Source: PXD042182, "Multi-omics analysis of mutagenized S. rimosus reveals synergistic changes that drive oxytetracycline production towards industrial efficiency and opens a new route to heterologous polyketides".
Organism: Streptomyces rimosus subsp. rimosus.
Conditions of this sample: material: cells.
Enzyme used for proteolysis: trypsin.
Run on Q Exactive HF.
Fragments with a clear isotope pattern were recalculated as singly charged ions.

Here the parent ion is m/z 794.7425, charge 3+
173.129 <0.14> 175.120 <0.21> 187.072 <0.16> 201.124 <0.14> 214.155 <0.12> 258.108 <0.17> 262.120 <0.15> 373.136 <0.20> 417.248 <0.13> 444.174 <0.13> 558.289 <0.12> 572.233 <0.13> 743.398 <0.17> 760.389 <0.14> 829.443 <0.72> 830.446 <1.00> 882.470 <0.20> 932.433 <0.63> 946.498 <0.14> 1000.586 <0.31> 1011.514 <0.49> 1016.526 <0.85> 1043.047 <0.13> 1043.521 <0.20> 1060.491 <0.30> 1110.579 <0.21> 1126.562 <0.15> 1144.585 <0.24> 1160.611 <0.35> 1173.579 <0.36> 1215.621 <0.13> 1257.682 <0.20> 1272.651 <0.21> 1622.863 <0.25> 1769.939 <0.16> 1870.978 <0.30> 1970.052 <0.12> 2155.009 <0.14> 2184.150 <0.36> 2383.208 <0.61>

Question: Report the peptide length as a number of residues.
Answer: Residues: 22.

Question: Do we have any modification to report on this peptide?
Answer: No, nothing to report.

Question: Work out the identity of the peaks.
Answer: 932.433 y_8 | 1011.514 b_10 | 1173.579 y_10 | 1060.491 y_9 | 1622.863 b_16 | 175.120 y_1 | 1110.579 b_11 | 1272.651 y_11 | 882.470 b_9 | 760.389 y_6 | 417.248 y_3 | 558.289 b_6

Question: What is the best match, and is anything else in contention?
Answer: VKGDSAPVQEVVLQGDEVDLER, probability 0.99

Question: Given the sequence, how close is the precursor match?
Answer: The m/z should be 794.7431 in theory, so the error is -0.7 ppm.

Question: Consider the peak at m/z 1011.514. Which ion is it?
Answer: What appears at m/z 1011.514 is b_10, namely the first 10 residues (VKGDSAPVQE), charge 1+.